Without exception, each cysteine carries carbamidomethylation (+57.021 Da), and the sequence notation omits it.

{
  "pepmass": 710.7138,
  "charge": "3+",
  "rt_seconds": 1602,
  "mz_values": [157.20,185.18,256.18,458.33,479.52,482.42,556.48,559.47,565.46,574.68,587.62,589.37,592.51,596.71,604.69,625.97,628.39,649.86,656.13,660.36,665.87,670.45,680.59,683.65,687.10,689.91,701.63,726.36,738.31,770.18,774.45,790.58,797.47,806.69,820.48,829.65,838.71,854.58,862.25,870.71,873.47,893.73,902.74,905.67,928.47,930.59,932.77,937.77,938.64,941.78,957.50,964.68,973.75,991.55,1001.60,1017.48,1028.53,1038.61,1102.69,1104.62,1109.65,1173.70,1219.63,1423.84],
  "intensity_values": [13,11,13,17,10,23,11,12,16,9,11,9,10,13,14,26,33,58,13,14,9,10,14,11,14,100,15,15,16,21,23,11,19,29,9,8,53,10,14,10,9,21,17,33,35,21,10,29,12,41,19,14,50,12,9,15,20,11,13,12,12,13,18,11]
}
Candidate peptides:
  AIAAQHDLHATFM[+15.9949]PKPIPR	very strong
Modifications: oxidation on M13
Theoretical neutral mass: 2129.1204 Da
Backbone bonds with an ion: 13 of 18
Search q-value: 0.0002
Neutral mass: 2129.120 Da
Residues whose order the peaks leave open: A1-I2, M13-K15, I17-R19
What each peak is:
157.20 a2+ or y1-H2O+
185.18 b2+
256.18 b3+
479.52 b9++
482.42 y4+
556.48 b11-H2O++
559.47 y14+++
565.46 b11++
587.62 y10++
592.51 b6+ or y5-H2O+
625.97 y16+++
656.13 y11++
770.18 y13++
820.48 b8+
838.71 y14++
854.58 y7+
873.47 b16++
902.74 y15++
957.50 b9+
964.68 y17-H2O++
973.75 y17++
1001.60 y8+
1028.53 b10+
1102.69 y9+
1173.70 y10+
1423.84 y12+

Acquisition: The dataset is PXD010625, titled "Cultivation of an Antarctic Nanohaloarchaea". The sample: run type: fraction series; organism: Candidatus Nanohaloarchaeum antarcticus with Halorubrum lacusprofundi (enrichment co-culture); material: cells (whole cell protein extract); extract: SDS-PAGE gel slice, in-gel trypsin digest; fraction: gel slice 52-95 kDa. Protease for the digest: trypsin. Note that the instrument was Orbitrap Fusion Lumos. Low-resolution MS/MS; allow 0.5 m/z on fragment masses.